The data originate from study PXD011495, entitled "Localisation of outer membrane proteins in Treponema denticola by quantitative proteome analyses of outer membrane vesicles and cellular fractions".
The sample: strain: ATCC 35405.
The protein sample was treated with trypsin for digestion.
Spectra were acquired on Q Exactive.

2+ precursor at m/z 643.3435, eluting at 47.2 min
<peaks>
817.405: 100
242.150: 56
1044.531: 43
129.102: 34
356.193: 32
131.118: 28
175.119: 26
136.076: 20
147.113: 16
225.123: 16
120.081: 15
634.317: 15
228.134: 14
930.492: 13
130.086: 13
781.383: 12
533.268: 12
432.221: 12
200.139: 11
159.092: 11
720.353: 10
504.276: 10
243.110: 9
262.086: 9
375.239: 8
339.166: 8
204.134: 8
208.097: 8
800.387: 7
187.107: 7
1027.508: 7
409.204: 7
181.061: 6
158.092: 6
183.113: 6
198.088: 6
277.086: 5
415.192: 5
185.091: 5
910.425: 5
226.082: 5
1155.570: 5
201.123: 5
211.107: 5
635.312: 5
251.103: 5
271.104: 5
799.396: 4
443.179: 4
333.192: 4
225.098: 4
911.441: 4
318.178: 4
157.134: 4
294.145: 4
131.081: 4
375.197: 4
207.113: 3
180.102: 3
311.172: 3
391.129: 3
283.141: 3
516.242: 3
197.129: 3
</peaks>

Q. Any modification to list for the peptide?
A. No, there is none to report.

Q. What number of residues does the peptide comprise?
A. Peptide length = 11 residues.

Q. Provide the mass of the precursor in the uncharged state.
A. By the relation M = (m/z − 1.00728) × 2, M is 1284.672 Da.

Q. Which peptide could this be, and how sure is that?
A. LQNLPSEESLR (secure)

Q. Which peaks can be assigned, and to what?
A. 158.092 is y1-NH3 | 175.119 is y1 | 183.113 is internal SL-H2O | 185.091 is internal PS | 200.139 is internal NL-CO | 201.123 is internal SL | 225.123 is b2-NH3 | 228.134 is internal NL | 242.150 is b2 | 243.110 is internal QN | 339.166 is b3-NH3 | 356.193 is b3 | 375.239 is y3 | 409.204 is y7²⁺ | 443.179 is internal PSEE | 504.276 is y4 | 720.353 is y6 | 799.396 is y7-H2O | 800.387 is y7-NH3 | 817.405 is y7 | 911.441 is b8 | 930.492 is y8 | 1027.508 is y9-NH3 | 1044.531 is y9 | 1155.570 is y10-NH3

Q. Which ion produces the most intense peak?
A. You are looking at y7 at m/z 817.405, which corresponds to the last 7 residues (PSEESLR), charge 1+.

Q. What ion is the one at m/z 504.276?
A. m/z 504.276: y4, the last 4 residues (ESLR), charge 1+.

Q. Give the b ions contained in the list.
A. b2, b3 and b8.